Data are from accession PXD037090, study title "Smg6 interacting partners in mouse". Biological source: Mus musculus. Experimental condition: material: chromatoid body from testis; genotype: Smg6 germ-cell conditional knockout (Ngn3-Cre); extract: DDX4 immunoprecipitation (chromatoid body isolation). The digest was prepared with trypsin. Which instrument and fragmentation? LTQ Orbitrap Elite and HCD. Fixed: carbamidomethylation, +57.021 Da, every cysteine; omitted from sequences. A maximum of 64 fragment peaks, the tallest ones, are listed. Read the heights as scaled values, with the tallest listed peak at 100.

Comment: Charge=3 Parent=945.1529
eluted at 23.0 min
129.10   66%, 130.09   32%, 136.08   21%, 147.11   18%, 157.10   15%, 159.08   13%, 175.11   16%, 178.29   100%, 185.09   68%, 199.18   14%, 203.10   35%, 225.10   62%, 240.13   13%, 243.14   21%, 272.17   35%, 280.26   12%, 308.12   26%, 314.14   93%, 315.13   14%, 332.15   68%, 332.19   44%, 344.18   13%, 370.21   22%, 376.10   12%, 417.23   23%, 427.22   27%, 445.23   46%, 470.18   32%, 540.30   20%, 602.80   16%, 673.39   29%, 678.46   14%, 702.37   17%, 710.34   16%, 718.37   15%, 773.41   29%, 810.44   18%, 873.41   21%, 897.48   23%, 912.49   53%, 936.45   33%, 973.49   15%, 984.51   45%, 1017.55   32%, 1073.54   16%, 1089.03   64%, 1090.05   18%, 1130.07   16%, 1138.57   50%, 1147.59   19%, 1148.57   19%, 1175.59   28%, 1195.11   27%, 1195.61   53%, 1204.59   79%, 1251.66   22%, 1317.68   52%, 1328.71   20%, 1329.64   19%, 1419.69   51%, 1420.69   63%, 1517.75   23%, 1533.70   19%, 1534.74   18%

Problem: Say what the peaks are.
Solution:
- y1, 147.11
- y3, 332.19
- y6, 673.39
- y7, 810.44
- y8, 897.48
- y9, 984.51
- y10, 1147.59
- y11, 1204.59
- y11(2+), 602.80
- y12, 1317.68
- y20(2+), 1089.03
- y21(2+), 1138.57
- y23(2+), 1251.66
- b2, 203.10
- b3, 332.15
- b4, 445.23
- b22(2+), 1195.11
- y1-H2O, 129.10
- y1-NH3, 130.09
- y21-NH3(2+), 1130.07
- b2-H2O, 185.09
- b3-H2O, 314.14
- b4-H2O, 427.22
- b5-H2O, 540.30
- a2, 175.11
- a4, 417.23
- internal SH, 225.10
- internal EI, 243.14
- internal TEI, 344.18
- imm(Y), 136.08
- b22(2+)+i, 1195.61

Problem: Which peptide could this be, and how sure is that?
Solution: TTEILVANDKACSLLGYSSHDLIGQK
Confidence in the match: near certain